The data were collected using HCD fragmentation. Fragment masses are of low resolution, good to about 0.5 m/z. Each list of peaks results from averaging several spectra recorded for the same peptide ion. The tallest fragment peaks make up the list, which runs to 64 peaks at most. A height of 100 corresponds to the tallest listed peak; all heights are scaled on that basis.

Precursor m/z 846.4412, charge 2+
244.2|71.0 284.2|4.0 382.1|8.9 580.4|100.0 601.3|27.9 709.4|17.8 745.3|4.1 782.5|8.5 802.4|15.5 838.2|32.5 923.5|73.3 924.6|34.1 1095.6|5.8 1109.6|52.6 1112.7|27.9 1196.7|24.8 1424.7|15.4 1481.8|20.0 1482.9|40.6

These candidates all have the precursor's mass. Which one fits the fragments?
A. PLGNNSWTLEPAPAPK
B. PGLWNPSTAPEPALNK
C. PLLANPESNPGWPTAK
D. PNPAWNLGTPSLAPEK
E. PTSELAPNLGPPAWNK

A fits best. How many b and y ions match? 10 for A, 2 for B, 1 for C, 0 for D and 1 for E.

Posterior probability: 0.99
Peak labels: 244.2: y2; 382.1: b4; 580.4: y6; 709.4: y7; 923.5: y9; 924.6: y9 M+1; 1095.6: b10-NH3; 1109.6: y10; 1112.7: b10; 1196.7: y11; 1424.7: y13; 1481.8: y14